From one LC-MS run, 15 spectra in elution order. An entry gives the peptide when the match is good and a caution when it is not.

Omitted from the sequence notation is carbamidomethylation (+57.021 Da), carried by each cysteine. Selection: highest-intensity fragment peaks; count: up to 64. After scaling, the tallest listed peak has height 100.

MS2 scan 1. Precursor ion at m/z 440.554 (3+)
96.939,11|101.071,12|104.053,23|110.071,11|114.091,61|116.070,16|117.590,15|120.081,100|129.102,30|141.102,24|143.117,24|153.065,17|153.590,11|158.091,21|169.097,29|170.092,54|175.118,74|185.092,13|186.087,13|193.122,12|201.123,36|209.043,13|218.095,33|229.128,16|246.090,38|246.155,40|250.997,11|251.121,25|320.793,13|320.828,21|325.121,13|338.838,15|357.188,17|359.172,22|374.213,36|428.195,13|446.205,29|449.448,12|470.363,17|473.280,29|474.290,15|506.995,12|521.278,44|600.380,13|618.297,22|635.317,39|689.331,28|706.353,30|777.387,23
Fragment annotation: 175.118 [y1 +R], 246.155 [y2 +A], 374.213 [y3 +Q], 521.278 [y4 +F], 635.317 [y5 +N], 706.353 [y6 +A], 777.387 [y7 +A], 246.090 [b2 +NM], 359.172 [b3 +L], 446.205 [b4 +S], 158.091 [y1-NH3], 229.128 [y2-NH3], 357.188 [y3-NH3], 618.297 [y5-NH3], 689.331 [y6-NH3], 428.195 [b4-H2O], 218.095 [a2], 141.102 [int PA-CO], 169.097 [int PA], 185.092 [int SP], 186.087 [int AN], 201.123 [int LS], 101.071 [imm(Q)], 104.053 [imm(M)], 120.081 [imm(F)]
Top candidate: NMLSPAANFQAR (confidence 99%)
Molecular formula: C56H90N18O17S
Monoisotopic mass: 1318.6452 Da
Matched intensity: 62%

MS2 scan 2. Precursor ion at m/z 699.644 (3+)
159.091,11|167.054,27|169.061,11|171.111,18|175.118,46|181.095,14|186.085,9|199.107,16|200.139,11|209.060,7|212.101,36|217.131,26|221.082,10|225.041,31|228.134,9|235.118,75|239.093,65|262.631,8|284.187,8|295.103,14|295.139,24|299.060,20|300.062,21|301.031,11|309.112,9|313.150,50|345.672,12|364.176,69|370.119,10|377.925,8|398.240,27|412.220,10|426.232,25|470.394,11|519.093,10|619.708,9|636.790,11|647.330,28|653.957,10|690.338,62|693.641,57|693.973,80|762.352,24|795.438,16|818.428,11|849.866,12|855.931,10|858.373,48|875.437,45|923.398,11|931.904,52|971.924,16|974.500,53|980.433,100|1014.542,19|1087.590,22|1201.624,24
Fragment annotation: 175.118 [y1 +R], 690.338 [y5], 345.672 [y5^2+], 818.428 [y6 +K], 858.373 [y13^2+], 931.904 [y14^2+ +F], 980.433 [y15^2+ +P], 653.957 [y15^3+], 235.118 [b2 +HP], 849.866 [y13-NH3^2+], 923.398 [y14-NH3^2+], 971.924 [y15-NH3^2+], 364.176 [b3-H2O], 693.641 [p-H2O^3+], 693.973 [p-NH3^3+], 159.091 [imm(W)]
Top candidate: HPFWEETNESKPMWTR, carrying a sodium ion in place of a proton (+21.982 Da) at an undetermined site (confidence 40%); something else (confidence 60%)

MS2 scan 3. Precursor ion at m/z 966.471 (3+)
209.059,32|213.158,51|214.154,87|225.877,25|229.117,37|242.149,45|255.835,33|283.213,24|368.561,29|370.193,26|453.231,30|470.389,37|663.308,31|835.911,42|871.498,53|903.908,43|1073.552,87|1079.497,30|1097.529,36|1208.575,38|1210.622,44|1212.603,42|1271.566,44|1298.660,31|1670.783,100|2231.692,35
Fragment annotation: 871.498 [y7], 1073.552 [y9 +SD], 1210.622 [y10 +H], 1670.783 [y14], 835.911 [y14^2+], 242.149 [b2 +QL], 1097.529 [b9], 453.231 [b4-NH3], 1208.575 [b10-NH3], 214.154 [a2], 213.158 [int VI], 229.117 [int LD]
Top candidate: QLLDFSQQHQPEFSHSDINQVIER selected as M+2 (confidence 85%); something else (confidence 15%)
Molecular formula: C126H191N37O42
Monoisotopic mass: 2894.3947 Da
Matched intensity: 59%

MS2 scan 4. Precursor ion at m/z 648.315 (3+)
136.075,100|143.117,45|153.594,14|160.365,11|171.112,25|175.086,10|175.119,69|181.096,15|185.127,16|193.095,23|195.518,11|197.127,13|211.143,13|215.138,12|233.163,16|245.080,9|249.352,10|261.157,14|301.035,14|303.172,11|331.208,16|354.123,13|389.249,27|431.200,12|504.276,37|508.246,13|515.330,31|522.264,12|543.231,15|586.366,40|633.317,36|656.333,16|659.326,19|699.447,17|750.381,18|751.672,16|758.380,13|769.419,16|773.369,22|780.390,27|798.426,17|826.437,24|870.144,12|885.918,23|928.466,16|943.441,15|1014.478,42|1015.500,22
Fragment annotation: 175.119 [y1 +R], 389.249 [y3 +LT], 504.276 [y4 +D], 633.317 [y5 +E], 780.390 [y6 +F], 885.918 [y14^2+], 171.112 [b2 +GI], 1014.478 [b9], 143.117 [a2]
Top candidate: GIELRQDSDFFEDLTR selected as M+2 (confidence 90%)
Molecular formula: C84H129N23O30
Monoisotopic mass: 1939.9276 Da
Matched intensity: 32%

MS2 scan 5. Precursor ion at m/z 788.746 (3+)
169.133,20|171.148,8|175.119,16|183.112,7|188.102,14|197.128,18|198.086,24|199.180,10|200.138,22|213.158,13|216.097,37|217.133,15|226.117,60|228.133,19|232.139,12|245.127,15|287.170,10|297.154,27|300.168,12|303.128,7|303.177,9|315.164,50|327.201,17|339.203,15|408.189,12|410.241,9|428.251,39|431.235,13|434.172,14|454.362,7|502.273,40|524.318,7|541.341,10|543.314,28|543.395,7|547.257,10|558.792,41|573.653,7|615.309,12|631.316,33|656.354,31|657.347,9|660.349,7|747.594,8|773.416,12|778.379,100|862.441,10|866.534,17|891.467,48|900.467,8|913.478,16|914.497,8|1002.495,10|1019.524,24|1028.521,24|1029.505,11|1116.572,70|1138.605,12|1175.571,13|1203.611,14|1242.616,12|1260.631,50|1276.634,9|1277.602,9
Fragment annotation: 175.119 [y1 +R], 303.177 [y2 +Q], 431.235 [y3 +Q], 502.273 [y4 +A], 631.316 [y5 +E], 778.379 [y6 +F], 891.467 [y7 +I], 1019.524 [y8 +Q], 1116.572 [y9 +P], 558.792 [y9^2+], 1203.611 [y10 +S], 1260.631 [y11 +G], 216.097 [b2 +NT], 315.164 [b3 +V], 428.251 [b4 +L], 1002.495 [y8-NH3], 1242.616 [y11-H2O], 198.086 [b2-H2O], 297.154 [b3-H2O], 410.241 [b4-H2O], 188.102 [a2], 287.170 [a3], 200.138 [int NI-CO], 213.158 [int VL], 226.117 [int PQ], 228.133 [int NI], 303.128 [int TSN], 339.203 [int PQI], 615.309 [int PQIFE]
Top candidate: NTVLIM[Oxidation]TSNIGSPQIFEAQQR selected as M+1 (confidence 85%); something else (confidence 15%)
Molecular formula: C101H167N29O34S
Monoisotopic mass: 2362.1951 Da
Matched intensity: 66%

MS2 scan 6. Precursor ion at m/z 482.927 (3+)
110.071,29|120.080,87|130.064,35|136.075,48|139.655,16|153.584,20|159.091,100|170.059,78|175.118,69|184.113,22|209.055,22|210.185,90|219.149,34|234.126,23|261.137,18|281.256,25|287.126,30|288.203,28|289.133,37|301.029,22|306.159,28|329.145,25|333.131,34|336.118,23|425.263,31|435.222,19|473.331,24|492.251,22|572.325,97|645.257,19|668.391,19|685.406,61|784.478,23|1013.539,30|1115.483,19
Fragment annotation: 175.118 [y1 +R], 288.203 [y2 +L], 425.263 [y3 +H], 572.325 [y4 +F], 685.406 [y5 +I], 784.478 [y6 +V], 1013.539 [y8 +ND], 668.391 [y5-NH3], 645.257 [b5-NH3], 306.159 [a2], 329.145 [int VND], 110.071 [imm(H)], 120.080 [imm(F)], 159.091 [imm(W)]
Top candidate: WFVNDVIFHLR selected as M+1 (confidence 99%)
Molecular formula: C71H100N18O15
Monoisotopic mass: 1444.7616 Da
Matched intensity: 50%

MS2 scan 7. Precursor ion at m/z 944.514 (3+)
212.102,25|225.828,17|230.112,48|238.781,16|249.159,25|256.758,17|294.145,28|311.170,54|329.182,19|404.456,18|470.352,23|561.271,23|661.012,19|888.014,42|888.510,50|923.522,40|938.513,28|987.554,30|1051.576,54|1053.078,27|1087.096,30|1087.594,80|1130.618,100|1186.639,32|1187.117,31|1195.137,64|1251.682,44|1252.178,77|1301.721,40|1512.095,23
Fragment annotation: 888.014 [y17^2+], 923.522 [y18^2+ +A], 987.554 [y19^2+ +Q], 1051.576 [y20^2+ +Q], 1087.096 [y21^2+ +A], 1195.137 [y23^2+ +ES], 1251.682 [y24^2+ +L], 230.112 [b2 +QT], 329.182 [b3 +V], 1130.618 [b22^2+], 212.102 [b2-H2O], 311.170 [b3-H2O], 938.513 [p-NH3^3+], 888.510 [y17^2+ iso1], 1087.594 [y21^2+ iso1], 1252.178 [y24^2+ iso1]
Top candidate: QTVLESAQQAGVAVLVNRPLNAMPAPR selected as M+1 (confidence 90%)
Molecular formula: C122H208N38O37S
Monoisotopic mass: 2829.5283 Da
Matched intensity: 70%

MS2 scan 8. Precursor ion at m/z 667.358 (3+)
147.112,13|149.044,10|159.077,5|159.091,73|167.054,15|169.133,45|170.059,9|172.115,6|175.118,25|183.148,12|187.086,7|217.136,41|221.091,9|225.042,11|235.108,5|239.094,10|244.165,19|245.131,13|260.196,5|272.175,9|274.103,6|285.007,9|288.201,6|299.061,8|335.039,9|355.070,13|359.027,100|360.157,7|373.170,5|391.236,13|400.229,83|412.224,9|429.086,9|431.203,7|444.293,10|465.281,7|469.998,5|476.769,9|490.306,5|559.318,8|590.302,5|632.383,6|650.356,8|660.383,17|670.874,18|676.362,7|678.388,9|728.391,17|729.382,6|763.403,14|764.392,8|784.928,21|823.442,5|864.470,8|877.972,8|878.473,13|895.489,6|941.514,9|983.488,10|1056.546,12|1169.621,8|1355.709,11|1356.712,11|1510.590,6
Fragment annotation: 175.118 [y1 +R], 400.229 [y4 +PAG], 476.769 [y9^2+], 670.874 [y12^2+ +FQL], 728.391 [y13^2+ +D], 784.928 [y14^2+ +I], 877.972 [y15^2+ +W], 245.131 [b2 +LM], 864.470 [y8-NH3], 217.136 [a2], 650.356 [int PLRDPA], 159.091 [imm(W)], 878.473 [y15^2+ iso1]
Top candidate: LMWIDFQLAPLRDPAGR selected as M+1 (confidence 90%)
Molecular formula: C92H143N25O23S
Monoisotopic mass: 1998.0509 Da
Matched intensity: 37%

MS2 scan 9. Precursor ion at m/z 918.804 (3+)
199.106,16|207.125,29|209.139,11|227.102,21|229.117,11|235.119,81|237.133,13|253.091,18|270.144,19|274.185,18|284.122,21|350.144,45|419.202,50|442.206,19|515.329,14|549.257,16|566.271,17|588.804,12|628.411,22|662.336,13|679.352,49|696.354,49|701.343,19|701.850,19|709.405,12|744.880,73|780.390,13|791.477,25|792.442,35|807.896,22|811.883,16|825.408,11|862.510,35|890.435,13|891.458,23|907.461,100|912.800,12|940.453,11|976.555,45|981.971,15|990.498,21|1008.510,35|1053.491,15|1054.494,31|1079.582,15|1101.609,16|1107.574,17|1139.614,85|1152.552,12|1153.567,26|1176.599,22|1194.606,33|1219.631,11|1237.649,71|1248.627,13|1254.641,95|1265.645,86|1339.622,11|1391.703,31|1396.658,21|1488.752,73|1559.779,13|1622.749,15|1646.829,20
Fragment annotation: 515.329 [y4], 628.411 [y5 +L], 791.477 [y6 +Y], 862.510 [y7 +A], 976.555 [y8 +N], 1139.614 [y9 +Y], 1254.641 [y10 +D], 1391.703 [y11 +H], 696.354 [y11^2+], 1488.752 [y12 +P], 744.880 [y12^2+], 1559.779 [y13 +A], 780.390 [y13^2+], 1646.829 [y14 +S], 419.202 [b3 +RFD], 566.271 [b4 +F], 679.352 [b5 +I], 792.442 [b6 +L], 907.461 [b7 +D], 1008.510 [b8 +T], 1107.574 [b9 +V], 1194.606 [b10 +S], 1265.645 [b11 +A], 807.896 [b14^2+ +PHD], 981.971 [b17^2+ +YNA], 890.435 [b7-NH3], 990.498 [b8-H2O], 1176.599 [b10-H2O], 588.804 [b10-H2O^2+], 1248.627 [b11-NH3], 1054.494 [b18-H2O^2+], 1079.582 [a9], 1237.649 [a11], 912.800 [p-NH3^3+], 207.125 [int PH-CO], 229.117 [int LD], 235.119 [int PH], 253.091 [int HD], 350.144 [int PHD]
Top candidate: RFDFILDTVSAPHDYNAYLNLLR selected as M+1 (confidence 99%)
Molecular formula: C127H189N33O36
Monoisotopic mass: 2752.3973 Da
Matched intensity: 78%

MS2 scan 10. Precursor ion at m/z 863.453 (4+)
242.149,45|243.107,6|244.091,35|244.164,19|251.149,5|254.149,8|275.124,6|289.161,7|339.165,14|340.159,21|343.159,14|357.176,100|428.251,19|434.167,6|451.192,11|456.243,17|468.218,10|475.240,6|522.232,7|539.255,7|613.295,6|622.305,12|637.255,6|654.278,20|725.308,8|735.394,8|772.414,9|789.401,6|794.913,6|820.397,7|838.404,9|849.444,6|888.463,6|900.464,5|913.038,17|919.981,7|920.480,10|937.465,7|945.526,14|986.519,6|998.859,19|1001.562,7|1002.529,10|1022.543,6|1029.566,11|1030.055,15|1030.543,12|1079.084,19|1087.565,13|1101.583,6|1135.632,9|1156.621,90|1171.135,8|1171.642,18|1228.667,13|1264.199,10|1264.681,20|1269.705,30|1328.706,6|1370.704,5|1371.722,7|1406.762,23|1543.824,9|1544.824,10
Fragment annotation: 289.161 [y2 +NR], 475.240 [y3 +W], 622.305 [y4 +F], 735.394 [y5 +L], 945.526 [y7 +PL], 1156.621 [y9 +PN], 1269.705 [y10 +L], 1406.762 [y11 +H], 1543.824 [y12 +H], 772.414 [y12^2+], 1079.084 [y18^2+], 1135.632 [y19^2+ +I], 1171.135 [y20^2+ +A], 1228.667 [y21^2+ +D], 998.859 [y27^3+], 242.149 [b2 +IQ], 357.176 [b3 +D], 456.243 [b4 +V], 339.165 [b3-H2O], 428.251 [a4], 243.107 [int NQ], 244.091 [int QD], 251.149 [int LH], 254.149 [int VPG], 275.124 [int HH], 340.159 [int PGAN], 343.159 [int QDV], 468.218 [int PGANQ], 539.255 [int PGANQA], 1171.642 [y20^2+ iso1], 1544.824 [y12 iso1]
Top candidate: IQDVPGANQADAIVSNSLLHHLPNPLLFWNR selected as M+1 (confidence 70%); IQDVPGAN[Deamidated]QADAIVSNSLLHHLPNPLLFWNR (confidence 15%); IQDVPGANQ[Deamidated]ADAIVSNSLLHHLPNPLLFWNR (confidence 10%); IQDVPGANQADAIVSN[Deamidated]SLLHHLPNPLLFWNR (confidence 5%)
A deamidated peptide is hard to tell from a heavier isotope of the unmodified one.

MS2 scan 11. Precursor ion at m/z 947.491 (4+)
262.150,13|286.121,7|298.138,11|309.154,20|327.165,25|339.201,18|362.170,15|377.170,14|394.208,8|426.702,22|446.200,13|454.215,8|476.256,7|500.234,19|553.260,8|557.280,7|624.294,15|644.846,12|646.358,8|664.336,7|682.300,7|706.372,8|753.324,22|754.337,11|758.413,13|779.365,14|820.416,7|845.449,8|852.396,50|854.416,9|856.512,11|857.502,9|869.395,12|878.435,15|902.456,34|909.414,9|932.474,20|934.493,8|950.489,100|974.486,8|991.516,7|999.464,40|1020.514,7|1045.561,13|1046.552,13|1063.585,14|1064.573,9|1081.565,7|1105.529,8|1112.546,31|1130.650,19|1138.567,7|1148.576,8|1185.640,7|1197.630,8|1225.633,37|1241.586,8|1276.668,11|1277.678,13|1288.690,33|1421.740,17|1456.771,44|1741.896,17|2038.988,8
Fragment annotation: 262.150 [y2 +SR], 706.372 [y6], 950.489 [y8 +PF], 1063.585 [y9 +I], 1288.690 [y11 +PQ], 644.846 [y11^2+], 1456.771 [y13 +PA], 1741.896 [y16 +PGM], 682.300 [b7], 753.324 [b8 +A], 377.170 [b8^2+], 852.396 [b9 +V], 426.702 [b9^2+], 999.464 [b10 +F], 500.234 [b10^2+], 1112.546 [b11 +L], 1225.633 [b12 +L], 1421.740 [b14 +PV], 932.474 [y8-H2O], 1045.561 [y9-H2O], 1046.552 [y9-NH3], 1197.630 [a12], 286.121 [int PGM], 298.138 [int PEA], 309.154 [int PTQ-H2O], 327.165 [int PTQ], 339.201 [int PQI], 394.208 [int PAPQ], 553.260 [int PTQPE], 624.294 [int PTQPEA]
Top candidate: HGFPGDAAVFLLPVPTQPEAPGMPAPQIPFTTEISR selected as M+1 (confidence 90%)
Molecular formula: C175H265N43O49S
Monoisotopic mass: 3784.9287 Da
Matched intensity: 65%

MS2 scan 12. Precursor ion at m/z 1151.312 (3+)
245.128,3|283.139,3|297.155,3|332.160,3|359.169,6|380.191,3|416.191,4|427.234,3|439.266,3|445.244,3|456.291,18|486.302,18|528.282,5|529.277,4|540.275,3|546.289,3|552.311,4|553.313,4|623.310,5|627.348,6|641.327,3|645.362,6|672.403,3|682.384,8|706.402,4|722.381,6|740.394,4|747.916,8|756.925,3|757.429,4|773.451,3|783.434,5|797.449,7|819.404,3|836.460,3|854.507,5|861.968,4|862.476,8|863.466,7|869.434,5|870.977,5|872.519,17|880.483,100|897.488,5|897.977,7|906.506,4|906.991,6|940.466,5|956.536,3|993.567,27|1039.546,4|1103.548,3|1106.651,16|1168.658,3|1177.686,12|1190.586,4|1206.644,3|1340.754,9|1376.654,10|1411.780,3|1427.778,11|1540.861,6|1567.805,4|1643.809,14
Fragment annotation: 456.291 [y4], 682.384 [y6 +PE], 783.434 [y7 +T], 880.483 [y8 +P], 993.567 [y9 +I], 1106.651 [y10 +L], 1177.686 [y11 +A], 1427.778 [y13 +SY], 1540.861 [y14 +L], 672.403 [b6], 773.451 [b7 +T], 872.519 [b8 +V], 1168.658 [b12], 1340.754 [b14 +TA], 1411.780 [b15 +A], 706.402 [b15^2+], 756.925 [b16^2+ +T], 870.977 [b18^2+ +VE], 439.266 [y4-NH3], 862.476 [y8-H2O], 863.466 [y8-NH3], 854.507 [b8-H2O], 747.916 [b16-H2O^2+], 797.449 [b17-H2O^2+], 861.968 [b18-H2O^2+], 897.488 [b19-H2O^2+], 897.977 [b19-NH3^2+], 245.128 [int PF], 297.155 [int PAGA], 332.160 [int PFS], 445.244 [int PFSL], 546.289 [int PFSLT], 645.362 [int PFSLTV], 757.429 [b16^2+ iso1]
Top candidate: KVPFSLTVPAGATAATVEAVLSYALIPTPEPALR selected as M+1 (confidence 99%)
Molecular formula: C160H260N38O46
Monoisotopic mass: 3449.9174 Da
Matched intensity: 68%

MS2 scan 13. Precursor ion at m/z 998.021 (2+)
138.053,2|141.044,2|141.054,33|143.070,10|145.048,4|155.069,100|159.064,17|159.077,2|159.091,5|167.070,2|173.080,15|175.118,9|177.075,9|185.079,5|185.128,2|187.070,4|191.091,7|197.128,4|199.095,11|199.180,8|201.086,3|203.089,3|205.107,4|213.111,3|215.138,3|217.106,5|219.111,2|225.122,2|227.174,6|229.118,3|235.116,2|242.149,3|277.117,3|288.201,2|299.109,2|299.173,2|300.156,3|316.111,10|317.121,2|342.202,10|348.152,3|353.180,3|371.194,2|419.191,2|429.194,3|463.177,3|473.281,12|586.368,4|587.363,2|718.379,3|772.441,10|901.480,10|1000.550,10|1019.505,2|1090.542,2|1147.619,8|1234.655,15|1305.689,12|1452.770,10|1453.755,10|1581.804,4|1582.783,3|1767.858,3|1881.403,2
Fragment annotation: 175.118 [y1 +R], 288.201 [y2 +L], 473.281 [y4 +GQ], 586.368 [y5 +L], 772.441 [y6 +W], 901.480 [y7 +E], 1000.550 [y8 +V], 1147.619 [y9 +F], 1234.655 [y10 +S], 1305.689 [y11 +A], 1452.770 [y12 +F], 1581.804 [y13 +E], 1767.858 [y15 +DA], 227.174 [b2 +IL], 342.202 [b3 +D], 718.379 [y12-NH3^2+], 199.180 [a2], 300.156 [int LDA], 316.111 [int DAE], 348.152 [int AEF], 419.191 [int AEFA], 429.194 [int LDAE], 463.177 [int DAEF], 159.091 [imm(W)]
Top candidate: ILDAEFASFVEWLGQLR selected as M+1 (confidence 99%)
Molecular formula: C94H140N22O26
Monoisotopic mass: 1993.0309 Da
Matched intensity: 36%

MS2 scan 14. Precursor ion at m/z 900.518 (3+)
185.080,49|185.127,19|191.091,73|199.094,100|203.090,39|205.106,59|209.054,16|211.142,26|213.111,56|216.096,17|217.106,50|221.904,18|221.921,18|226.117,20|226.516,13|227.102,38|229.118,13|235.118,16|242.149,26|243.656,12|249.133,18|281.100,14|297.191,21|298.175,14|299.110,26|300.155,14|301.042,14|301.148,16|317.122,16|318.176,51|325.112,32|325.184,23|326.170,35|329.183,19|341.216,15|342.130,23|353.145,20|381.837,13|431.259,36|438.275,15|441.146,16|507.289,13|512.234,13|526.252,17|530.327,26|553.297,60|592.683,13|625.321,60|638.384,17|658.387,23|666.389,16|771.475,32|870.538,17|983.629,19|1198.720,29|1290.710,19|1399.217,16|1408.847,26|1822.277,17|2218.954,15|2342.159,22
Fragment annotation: 318.176 [y3 +NGK], 431.259 [y4 +I], 530.327 [y5 +V], 658.387 [y6 +Q], 771.475 [y7 +L], 870.538 [y8 +V], 983.629 [y9 +L], 1198.720 [y11 +SQ], 1408.847 [y13 +PI], 185.127 [b2 +AL], 300.155 [b3 +D], 526.252 [b5 +PE], 625.321 [b6 +V], 1290.710 [b13], 301.148 [y3-NH3], 226.117 [int PAG], 298.175 [int PIS], 325.184 [int VPAG], 326.170 [int LDP], 329.183 [int ISQ], 341.216 [int QLV], 342.130 [int DPE], 553.297 [int PAGVLD], 638.384 [int PISQLV]
Top candidate: ALDPEVPAGVLDLPISQLVLQVINGK selected as M+1 (confidence 99%)
Molecular formula: C123H208N30O37
Monoisotopic mass: 2697.5317 Da
Matched intensity: 39%

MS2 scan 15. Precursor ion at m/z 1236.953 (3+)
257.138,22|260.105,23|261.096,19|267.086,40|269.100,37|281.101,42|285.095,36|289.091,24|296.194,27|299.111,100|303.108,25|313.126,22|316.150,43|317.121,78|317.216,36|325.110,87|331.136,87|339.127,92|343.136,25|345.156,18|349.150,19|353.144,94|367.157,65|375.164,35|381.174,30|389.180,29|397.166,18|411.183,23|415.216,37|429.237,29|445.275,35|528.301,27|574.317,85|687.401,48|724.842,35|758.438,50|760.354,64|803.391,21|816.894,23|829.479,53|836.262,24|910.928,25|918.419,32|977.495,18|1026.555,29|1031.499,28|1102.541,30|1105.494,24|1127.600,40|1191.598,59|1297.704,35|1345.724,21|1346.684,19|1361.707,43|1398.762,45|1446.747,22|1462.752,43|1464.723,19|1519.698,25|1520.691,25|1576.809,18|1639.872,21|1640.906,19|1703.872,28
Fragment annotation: 317.216 [y3 +AVK], 445.275 [y4 +Q], 574.317 [y5 +E], 687.401 [y6 +L], 758.438 [y7 +A], 829.479 [y8 +A], 1191.598 [y11 +TNM[Oxidation]], 1361.707 [y13 +GL], 1462.752 [y14 +T], 429.237 [b4], 528.301 [b5 +V], 803.391 [b8 +SGM], 918.419 [b9 +D], 1031.499 [b10 +L], 1102.541 [b11 +A], 1519.698 [b15], 1026.555 [y10-CH4SO], 1127.600 [y11-CH4SO], 1297.704 [y13-CH4SO], 296.194 [b3-H2O], 260.105 [int MGA], 316.150 [int SLD], 415.216 [int SLDV], 1520.691 [b15 iso1]
Top candidate: ISLDVSGMDLATNMALMGAIGAITGLTNM[Oxidation]AALEQAVK selected as M+1 (confidence 90%)
Molecular formula: C157H271N41O53S4
Monoisotopic mass: 3706.8654 Da
Matched intensity: 38%

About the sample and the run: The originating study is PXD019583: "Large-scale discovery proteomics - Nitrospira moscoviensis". The material is from Nitrospira moscoviensis. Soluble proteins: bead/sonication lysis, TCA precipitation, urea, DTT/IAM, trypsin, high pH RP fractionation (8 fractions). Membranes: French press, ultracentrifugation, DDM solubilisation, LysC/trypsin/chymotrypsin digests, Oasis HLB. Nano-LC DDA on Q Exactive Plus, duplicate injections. Recorded for this sample: run type: fraction series; strain: M-1; genome: NZ_CP011801.1; material: cells; medium: NOB mineral salts medium with nitrite; setting: membrane bioreactor, steady state; extract: soluble protein fraction, high pH reversed-phase fractionated; fraction: high pH fraction 8. enzyme=trypsin.